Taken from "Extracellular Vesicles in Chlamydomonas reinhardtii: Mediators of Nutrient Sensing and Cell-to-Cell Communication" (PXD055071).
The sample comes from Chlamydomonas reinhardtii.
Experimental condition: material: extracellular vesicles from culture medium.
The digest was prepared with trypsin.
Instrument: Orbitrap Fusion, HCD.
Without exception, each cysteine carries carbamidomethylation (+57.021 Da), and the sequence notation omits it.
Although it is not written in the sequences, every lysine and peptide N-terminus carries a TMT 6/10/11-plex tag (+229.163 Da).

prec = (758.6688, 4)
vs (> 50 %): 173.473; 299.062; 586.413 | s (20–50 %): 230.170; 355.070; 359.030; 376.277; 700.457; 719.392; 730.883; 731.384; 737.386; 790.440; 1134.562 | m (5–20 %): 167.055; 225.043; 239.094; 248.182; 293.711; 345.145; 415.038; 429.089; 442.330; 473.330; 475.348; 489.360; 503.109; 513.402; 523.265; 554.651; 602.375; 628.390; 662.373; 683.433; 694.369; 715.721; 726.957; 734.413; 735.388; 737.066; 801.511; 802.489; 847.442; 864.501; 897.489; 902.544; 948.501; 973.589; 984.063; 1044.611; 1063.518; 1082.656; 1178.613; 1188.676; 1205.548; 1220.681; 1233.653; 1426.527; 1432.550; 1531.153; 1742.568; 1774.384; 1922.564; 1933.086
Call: no confident match